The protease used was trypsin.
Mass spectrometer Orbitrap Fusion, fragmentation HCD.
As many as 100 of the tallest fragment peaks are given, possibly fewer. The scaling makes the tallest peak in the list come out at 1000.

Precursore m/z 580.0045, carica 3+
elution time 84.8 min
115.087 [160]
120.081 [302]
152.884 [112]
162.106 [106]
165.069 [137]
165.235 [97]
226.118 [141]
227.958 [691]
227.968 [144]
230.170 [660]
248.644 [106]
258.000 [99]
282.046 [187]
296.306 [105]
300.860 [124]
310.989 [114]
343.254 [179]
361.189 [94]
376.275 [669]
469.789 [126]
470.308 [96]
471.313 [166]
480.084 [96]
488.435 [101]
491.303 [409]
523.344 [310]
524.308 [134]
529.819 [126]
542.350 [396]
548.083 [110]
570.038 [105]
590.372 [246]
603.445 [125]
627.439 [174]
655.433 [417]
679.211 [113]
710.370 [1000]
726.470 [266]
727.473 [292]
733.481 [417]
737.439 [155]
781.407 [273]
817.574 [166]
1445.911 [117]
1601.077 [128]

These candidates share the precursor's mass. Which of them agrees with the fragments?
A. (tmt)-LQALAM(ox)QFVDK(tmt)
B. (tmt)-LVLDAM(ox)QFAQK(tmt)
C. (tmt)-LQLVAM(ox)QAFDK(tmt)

Chosen: A ((tmt)-LQALAM(ox)QFVDK(tmt)).

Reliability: confident, 99%
Annotation:
m/z 120.081: Imm-F
m/z 230.170: whole tag
m/z 343.254: b1
m/z 376.275: y1
m/z 471.313: b2
m/z 491.303: y2
m/z 542.350: b3
m/z 590.372: y3
m/z 627.439: a4
m/z 655.433: b4
m/z 726.470: b5
m/z 737.439: y4